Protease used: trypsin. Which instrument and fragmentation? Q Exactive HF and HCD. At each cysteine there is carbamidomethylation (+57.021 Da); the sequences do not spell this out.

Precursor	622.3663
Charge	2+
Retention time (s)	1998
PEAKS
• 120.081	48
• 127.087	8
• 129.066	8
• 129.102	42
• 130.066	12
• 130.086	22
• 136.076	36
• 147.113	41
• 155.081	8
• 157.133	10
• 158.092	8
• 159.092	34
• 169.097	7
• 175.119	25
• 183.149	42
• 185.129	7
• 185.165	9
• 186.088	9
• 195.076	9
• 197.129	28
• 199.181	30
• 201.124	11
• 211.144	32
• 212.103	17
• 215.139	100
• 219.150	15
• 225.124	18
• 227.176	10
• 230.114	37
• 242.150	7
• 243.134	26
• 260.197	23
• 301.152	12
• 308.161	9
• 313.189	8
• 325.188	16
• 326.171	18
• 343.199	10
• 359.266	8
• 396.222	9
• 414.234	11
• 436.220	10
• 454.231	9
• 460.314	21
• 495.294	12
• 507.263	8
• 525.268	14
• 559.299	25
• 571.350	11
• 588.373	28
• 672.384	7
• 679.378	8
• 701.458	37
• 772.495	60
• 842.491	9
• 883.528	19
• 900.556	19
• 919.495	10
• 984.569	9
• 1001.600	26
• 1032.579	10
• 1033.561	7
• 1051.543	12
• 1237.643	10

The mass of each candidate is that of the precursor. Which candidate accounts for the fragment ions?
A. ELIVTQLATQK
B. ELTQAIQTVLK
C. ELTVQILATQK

Option B. Matched b and y ions per candidate: 3 for A, 10 for B and 4 for C.

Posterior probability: 99%
Peak assignments: 147.113 (y1), 260.197 (y2), 359.266 (y3), 460.314 (y4), 588.373 (y5), 701.458 (y6), 772.495 (y7), 900.556 (y8), 1001.600 (y9), 243.134 (b2), 129.102 (y1-H2O), 130.086 (y1-NH3), 571.350 (y5-NH3), 883.528 (y8-NH3), 984.569 (y9-NH3), 225.124 (b2-H2O), 326.171 (b3-H2O), 454.231 (b4-H2O), 525.268 (b5-H2O), 215.139 (a2), 157.133 (internal AI-CO), 185.129 (internal AI), 201.124 (internal TV), 212.103 (internal TQ-H2O), 230.114 (internal TQ), 242.150 (internal IQ), 301.152 (internal TQA), 313.189 (internal QAI), 325.188 (internal LTQ-H2O), 343.199 (internal LTQ), 414.234 (internal LTQA)